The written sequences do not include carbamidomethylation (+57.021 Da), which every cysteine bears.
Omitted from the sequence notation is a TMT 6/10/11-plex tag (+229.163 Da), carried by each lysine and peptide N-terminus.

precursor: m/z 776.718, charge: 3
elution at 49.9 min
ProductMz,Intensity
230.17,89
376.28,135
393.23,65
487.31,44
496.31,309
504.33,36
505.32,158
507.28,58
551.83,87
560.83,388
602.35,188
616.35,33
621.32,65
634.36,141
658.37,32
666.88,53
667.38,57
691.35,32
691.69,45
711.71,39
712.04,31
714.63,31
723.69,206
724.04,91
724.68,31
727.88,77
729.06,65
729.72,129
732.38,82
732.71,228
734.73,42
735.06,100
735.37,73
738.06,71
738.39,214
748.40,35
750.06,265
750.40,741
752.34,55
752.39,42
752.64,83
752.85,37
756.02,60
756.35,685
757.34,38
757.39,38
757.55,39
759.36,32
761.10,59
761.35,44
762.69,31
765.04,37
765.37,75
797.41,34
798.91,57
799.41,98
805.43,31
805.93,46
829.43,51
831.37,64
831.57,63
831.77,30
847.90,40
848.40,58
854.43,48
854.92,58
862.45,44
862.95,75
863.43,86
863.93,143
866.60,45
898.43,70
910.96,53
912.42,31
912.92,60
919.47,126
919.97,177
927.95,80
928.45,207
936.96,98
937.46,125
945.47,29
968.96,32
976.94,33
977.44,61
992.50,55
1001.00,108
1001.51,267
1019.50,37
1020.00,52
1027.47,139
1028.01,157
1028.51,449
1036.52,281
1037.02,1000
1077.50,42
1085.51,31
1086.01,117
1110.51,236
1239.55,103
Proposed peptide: YNNNYET(ph)EKEEK - 0.99
Modified residues: phosphorylation on T7
Formula: C90[13C]12H158N20[15N]3O36P
Calculated mass: 2327.1291 Da
Intensity explained: 34%
Cleavages seen: 11 of 11
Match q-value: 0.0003
Observed mass: 2327.132 Da
Ion assignments:
mz,ion
376.28,y1 +K
505.32,y2 +E
634.36,y3 +E
496.31,y4++ +K
560.83,y5++ +E
393.23,b1 +Y
507.28,b2 +N
621.32,b3 +N
735.37,b4 +N
898.43,b5 +Y
1027.47,b6 +E
847.90,b9++ +T(ph)EK
912.42,b10++ +E
976.94,b11++ +E
487.31,y2-H2O
616.35,y3-H2O
551.83,y5-H2O++
602.35,y6-H3PO4++
666.88,y7-H3PO4++
748.40,y8-H3PO4++
805.43,y9-H3PO4++
862.45,y10-H3PO4++
919.47,y11-H3PO4++
1110.51,b7-H3PO4
1239.55,b8-H3PO4
798.91,b9-H3PO4++
863.43,b10-H3PO4++
927.95,b11-H3PO4++
230.17,cleaved tag
667.38,y7-H3PO4++ iso1
799.41,b9-H3PO4++ iso1
805.93,y9-H3PO4++ iso1
848.40,b9++ iso1
862.95,y10-H3PO4++ iso1
863.93,b10-H3PO4++ iso1
912.92,b10++ iso1
919.97,y11-H3PO4++ iso1
977.44,b11++ iso1

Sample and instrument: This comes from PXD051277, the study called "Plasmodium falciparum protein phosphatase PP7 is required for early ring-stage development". The sample analysed here came from Plasmodium falciparum 3D7. Recorded for this sample: strain: 3D7 DiCre PP7-HA:loxP; material: schizonts (saponin-lysed parasite pellet); medium: RPMI 1640 with Albumax II in human erythrocytes; extract: SMOAC phosphopeptide enrichment, basic reversed-phase fractionation; tmt channels: vehicle (DMSO) vs rapamycin-induced PP7 disruption, 5 each; fraction: fraction 4. Proteolysis was carried out with trypsin. Fragmentation: CID; instrument: Orbitrap Eclipse.